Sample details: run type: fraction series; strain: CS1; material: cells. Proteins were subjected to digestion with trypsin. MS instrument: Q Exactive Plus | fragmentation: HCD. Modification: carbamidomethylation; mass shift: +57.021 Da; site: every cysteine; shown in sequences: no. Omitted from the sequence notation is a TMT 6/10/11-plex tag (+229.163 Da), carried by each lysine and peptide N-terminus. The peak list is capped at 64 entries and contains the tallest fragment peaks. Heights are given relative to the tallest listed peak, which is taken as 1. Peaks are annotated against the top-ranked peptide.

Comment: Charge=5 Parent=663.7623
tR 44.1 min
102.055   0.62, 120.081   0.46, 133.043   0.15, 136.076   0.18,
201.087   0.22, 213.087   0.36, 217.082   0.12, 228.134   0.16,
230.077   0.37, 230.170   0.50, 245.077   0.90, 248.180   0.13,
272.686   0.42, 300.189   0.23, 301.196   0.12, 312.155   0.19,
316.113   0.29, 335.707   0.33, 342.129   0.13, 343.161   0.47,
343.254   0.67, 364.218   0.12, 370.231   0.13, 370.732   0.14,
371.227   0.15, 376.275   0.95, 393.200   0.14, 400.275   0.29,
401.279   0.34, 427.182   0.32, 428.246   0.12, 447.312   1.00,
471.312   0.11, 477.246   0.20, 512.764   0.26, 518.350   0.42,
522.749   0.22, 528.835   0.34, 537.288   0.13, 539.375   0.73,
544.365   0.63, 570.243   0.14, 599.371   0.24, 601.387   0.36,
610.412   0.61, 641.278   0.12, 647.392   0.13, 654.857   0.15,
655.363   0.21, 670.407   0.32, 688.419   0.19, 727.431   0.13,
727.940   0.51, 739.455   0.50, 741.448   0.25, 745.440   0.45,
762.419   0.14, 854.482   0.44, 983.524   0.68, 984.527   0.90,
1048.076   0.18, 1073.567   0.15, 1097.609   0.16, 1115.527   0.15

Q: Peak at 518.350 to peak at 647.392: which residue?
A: For a gap of 129.042, the match is glutamate (E), with residue mass 129.043.

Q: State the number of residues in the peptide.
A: 24 amino acid residues.

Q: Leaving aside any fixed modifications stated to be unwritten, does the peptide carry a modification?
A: No modifications to list.

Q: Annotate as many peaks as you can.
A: 102.055: imm. E, 120.081: imm. F, 230.170: tag ion, 312.155: int. PDV, 316.113: int. DEA, 342.129: int. PED, 376.275: y1, 427.182: int. PDVD, 447.312: y2, 471.312: b2, 518.350: y3, 537.288: y8²⁺, 570.243: int. PEDLD, 599.371: b3, 641.278: int. PEDLDA, 647.392: y4, 670.407: b4, 727.940: b9²⁺, 741.448: b5, 762.419: y5, 1048.076: b15²⁺, 1073.567: y8, 1097.609: b8

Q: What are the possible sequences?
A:
  QLQAAEQVKPEDLDAFPDVDEAAK: very strong

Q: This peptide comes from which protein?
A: Chaperone protein HtpG (htpG, A0ABX6NKX9), residues 479 to 502.